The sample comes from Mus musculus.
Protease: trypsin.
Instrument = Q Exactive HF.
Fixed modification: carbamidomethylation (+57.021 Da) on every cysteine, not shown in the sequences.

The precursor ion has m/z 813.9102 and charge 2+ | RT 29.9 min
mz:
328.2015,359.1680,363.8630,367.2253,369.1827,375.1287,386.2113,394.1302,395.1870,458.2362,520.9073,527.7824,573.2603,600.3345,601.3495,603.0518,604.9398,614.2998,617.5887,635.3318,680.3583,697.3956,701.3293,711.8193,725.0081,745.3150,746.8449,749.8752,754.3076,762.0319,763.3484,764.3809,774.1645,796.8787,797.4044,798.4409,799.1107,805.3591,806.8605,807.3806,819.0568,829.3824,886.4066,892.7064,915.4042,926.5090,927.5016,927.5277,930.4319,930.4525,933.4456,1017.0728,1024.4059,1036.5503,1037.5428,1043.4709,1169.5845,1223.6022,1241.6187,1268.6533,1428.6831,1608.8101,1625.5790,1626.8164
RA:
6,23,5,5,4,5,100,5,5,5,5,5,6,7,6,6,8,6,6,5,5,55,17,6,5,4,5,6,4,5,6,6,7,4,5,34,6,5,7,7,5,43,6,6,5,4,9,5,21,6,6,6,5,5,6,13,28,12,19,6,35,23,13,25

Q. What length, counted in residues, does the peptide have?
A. The peptide is 14 residues long.

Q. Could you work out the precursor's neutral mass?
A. (m/z − 1.00728) × 2 = 1625.806 Da.

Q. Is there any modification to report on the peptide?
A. Modifications to report: none.

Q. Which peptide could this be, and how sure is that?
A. {"VVCVDQQTPTIPNR": "near certain, 99%"}

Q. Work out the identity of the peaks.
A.
359.1680	b3+
369.1827	y3-NH3+
375.1287	int CVD
386.2113	y3+
458.2362	b4+
527.7824	y9++
573.2603	b5+
600.3345	y5+
680.3583	y6-NH3+
697.3956	y6+
701.3293	b6+
764.3809	y13++
798.4409	y7+
829.3824	b7+
926.5090	y8+
930.4319	b8+
1036.5503	y9-H2O+
1037.5428	y9-NH3+
1169.5845	y10+
1223.6022	b11-H2O+
1241.6187	b11+
1268.6533	y11+
1428.6831	y12+
1626.8164	p+

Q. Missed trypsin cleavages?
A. No missed sites.

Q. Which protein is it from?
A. Activin receptor type-1-like (Acvrl1, Q61288), residues 440 to 453.

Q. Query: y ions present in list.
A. y3, y5, y6, y7, y8, y9, y10, y11, y12 and y13.

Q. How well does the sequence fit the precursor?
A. With a calculated m/z of 813.9170, the error comes to -8.4 ppm.